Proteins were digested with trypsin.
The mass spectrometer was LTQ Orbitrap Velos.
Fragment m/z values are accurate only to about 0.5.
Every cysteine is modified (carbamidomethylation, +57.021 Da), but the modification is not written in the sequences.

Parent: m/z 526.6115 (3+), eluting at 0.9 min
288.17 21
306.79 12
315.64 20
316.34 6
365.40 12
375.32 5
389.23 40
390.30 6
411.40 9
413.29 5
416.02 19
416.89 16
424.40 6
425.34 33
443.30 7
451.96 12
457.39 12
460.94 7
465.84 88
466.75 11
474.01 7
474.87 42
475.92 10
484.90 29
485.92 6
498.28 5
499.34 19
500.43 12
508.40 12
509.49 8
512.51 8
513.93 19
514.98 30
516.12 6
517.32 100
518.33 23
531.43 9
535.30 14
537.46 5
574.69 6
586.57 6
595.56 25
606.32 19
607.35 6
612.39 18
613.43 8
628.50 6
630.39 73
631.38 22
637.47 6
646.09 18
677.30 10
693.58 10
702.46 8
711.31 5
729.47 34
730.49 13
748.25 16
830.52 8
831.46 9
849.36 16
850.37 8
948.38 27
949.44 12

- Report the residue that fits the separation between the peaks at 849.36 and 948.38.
  The gap is 99.02, which matches valine (V), residue mass 99.07.

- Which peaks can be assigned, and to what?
  288.17 y2, 365.40 y6++, 389.23 y3, 390.30 y3 iso1, 416.02 y7++, 425.34 b7++, 465.84 b8-H2O++, 474.87 b8++, 517.32 y4, 518.33 y4 iso1, 531.43 b9++, 537.46 y9-H2O++, 595.56 b10++, 612.39 y5-H2O, 613.43 y5-H2O iso1, 630.39 y5, 631.38 y5 iso1, 646.09 b11++, 702.46 b12++, 729.47 y6, 730.49 y6 iso1, 748.25 b6, 830.52 y7, 849.36 b7, 850.37 b7 iso1, 948.38 b8, 949.44 b8 iso1

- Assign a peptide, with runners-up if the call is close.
  1. NDKENFTVLQTIR (confidence 0.99)

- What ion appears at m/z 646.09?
  The peak at m/z 646.09 is b11++: the first 11 residues (NDKENFTVLQT), charge 2+.